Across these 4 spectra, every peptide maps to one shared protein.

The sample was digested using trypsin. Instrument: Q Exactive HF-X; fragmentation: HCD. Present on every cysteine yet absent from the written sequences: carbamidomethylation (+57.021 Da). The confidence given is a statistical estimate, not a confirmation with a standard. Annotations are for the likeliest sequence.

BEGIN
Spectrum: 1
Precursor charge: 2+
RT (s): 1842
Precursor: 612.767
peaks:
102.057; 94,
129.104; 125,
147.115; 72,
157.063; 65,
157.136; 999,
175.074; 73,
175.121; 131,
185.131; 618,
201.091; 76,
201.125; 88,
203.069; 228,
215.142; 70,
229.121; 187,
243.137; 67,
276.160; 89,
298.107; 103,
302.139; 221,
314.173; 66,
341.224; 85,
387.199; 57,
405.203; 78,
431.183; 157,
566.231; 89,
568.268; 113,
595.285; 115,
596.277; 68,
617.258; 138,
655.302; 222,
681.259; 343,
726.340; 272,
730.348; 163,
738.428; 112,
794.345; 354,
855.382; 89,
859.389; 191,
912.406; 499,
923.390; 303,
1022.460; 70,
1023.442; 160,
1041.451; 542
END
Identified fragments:
  175.12 y(1) +R
  566.23 y(4) +M[Oxidation]ED
  681.26 y(5) +D
  794.35 y(6) +I
  923.39 y(7) +E
  1022.46 y(8) +V
  203.07 b(2) +SD
  302.14 b(3) +V
  431.18 b(4) +E
  617.26 y(5)-64
  730.35 y(6)-64
  859.39 y(7)-64
  175.07 a(2)
  102.06 immonium E
Likeliest peptide: SDVEIDM[Oxidation]EDR (99%)

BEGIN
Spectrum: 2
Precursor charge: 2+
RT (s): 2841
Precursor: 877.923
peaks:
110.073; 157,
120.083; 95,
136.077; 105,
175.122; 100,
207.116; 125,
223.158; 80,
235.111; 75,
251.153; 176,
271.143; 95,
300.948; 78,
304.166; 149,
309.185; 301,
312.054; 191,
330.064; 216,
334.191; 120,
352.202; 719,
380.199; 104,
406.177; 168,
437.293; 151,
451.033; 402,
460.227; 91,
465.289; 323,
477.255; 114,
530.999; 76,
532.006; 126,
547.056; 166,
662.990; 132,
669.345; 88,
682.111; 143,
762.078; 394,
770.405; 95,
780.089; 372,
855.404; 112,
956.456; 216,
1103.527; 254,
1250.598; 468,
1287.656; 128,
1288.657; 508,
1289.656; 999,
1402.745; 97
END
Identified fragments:
  175.12 y(1) +R
  669.35 y(5)
  855.40 y(7) +AD
  956.46 y(8) +T
  1103.53 y(9) +F
  1250.60 y(10) +F
  235.11 b(2) +AY
  406.18 b(4) +NG
  207.12 a(2)
  271.14 internal NGV
  380.20 internal EHI
  110.07 immonium H
  120.08 immonium F
  136.08 immonium Y
Likeliest peptide: AYNGVFFTADEHIDR (99%)

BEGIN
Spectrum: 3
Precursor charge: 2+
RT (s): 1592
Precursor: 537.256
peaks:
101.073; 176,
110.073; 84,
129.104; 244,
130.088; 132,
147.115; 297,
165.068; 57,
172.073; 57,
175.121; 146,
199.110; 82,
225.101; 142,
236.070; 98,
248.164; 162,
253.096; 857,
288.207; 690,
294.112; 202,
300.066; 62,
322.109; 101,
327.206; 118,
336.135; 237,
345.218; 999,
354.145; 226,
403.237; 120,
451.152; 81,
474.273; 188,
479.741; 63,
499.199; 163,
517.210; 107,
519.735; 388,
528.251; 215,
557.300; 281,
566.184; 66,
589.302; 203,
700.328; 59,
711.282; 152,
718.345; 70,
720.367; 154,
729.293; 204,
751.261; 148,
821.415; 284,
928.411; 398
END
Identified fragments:
  147.12 y(1) +K
  248.16 y(2) +T
  345.22 y(3) +P
  557.30 y(5) +PD
  720.37 y(6) +Y
  821.42 y(7) +T
  479.74 y(8)^2 +H
  253.10 b(2) +DH
  354.15 b(3) +T
  517.21 b(4) +Y
  729.29 b(6) +PD
  129.10 y(1)-18
  130.09 y(1)-17
  327.21 y(3)-18
  336.14 b(3)-18
  499.20 b(4)-18
  711.28 b(6)-18
  225.10 a(2)
  528.25 precursor-18^2
  199.11 internal PT
  110.07 immonium H
Likeliest peptide: DHTYPDPTK (99%)

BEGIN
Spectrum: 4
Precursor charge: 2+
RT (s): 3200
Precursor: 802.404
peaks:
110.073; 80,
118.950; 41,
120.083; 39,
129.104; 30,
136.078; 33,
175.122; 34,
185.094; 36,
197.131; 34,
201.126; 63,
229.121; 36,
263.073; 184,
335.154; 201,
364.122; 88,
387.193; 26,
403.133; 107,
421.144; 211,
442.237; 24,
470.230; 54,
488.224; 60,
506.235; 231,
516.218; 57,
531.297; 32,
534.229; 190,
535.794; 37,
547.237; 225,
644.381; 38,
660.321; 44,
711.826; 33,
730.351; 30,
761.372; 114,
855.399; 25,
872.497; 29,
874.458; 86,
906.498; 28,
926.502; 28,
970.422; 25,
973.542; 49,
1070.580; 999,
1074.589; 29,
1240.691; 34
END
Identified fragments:
  175.12 y(1) +R
  335.15 y(2) +C
  547.24 y(4) +PD
  660.32 y(5) +I
  761.37 y(6) +T
  874.46 y(7) +I
  1070.58 y(9) +PV
  535.79 y(9)^2
  1240.69 y(11) +GI
  263.07 b(2) +M[Oxidation]D
  364.12 b(3) +T
  421.14 b(4) +G
  534.23 b(5) +I
  730.35 b(7) +PV
  403.13 b(4)-18
  470.23 b(5)-64
  516.22 b(5)-18
  506.24 a(5)
  197.13 internal PV
  387.19 internal DTGI
Likeliest peptide: M[Oxidation]DTGIPVITIPDCR (99%)

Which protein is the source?
D-alanine aminotransferase (dat, A0AAW9K5R7, Carnobacterium maltaromaticum).

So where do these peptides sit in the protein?
SDVEIDMEDR (13-22), AYNGVFFTADEHIDR (36-50), DHTYPDPTK (100-108), MDTGIPVITIPDCR (127-140).

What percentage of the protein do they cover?
48 of 286 residues; coverage 17%.